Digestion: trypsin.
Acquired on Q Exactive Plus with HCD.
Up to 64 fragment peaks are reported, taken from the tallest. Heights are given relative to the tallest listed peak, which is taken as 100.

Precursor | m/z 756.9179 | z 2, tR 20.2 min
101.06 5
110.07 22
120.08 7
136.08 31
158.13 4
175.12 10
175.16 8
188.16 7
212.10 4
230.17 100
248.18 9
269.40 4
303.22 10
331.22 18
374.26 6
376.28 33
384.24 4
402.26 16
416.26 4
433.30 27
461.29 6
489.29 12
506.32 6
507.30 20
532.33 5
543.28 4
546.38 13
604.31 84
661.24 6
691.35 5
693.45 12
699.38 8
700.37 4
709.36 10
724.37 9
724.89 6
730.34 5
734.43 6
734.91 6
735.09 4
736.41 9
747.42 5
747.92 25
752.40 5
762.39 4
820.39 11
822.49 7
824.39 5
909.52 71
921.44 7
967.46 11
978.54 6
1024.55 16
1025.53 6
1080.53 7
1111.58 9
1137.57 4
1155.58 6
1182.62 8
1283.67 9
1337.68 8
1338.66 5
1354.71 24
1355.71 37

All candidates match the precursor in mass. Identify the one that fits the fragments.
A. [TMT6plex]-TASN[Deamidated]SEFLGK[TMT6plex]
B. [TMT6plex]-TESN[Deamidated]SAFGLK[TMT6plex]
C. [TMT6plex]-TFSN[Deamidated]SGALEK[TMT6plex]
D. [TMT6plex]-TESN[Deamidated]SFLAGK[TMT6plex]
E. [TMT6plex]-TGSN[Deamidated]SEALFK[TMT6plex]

Which one? A, [TMT6plex]-TASN[Deamidated]SEFLGK[TMT6plex]. Matching the b and y ions to the spectrum gives 18 for A, 8 for B, 5 for C, 6 for D and 4 for E.

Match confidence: very strong
What each peak is:
mz,ion
120.08,immonium F
230.17,whole tag
303.22,a1
331.22,b1
374.26,a2
376.28,y1
384.24,b2-H2O
402.26,b2
433.30,y2
461.29,a3
489.29,b3
546.38,y3
604.31,b4
691.35,b5
693.45,y4
747.92,precursor-H2O++
820.39,b6
822.49,y5
909.52,y6
967.46,b7
1024.55,y7
1080.53,b8
1111.58,y8
1137.57,b9
1182.62,y9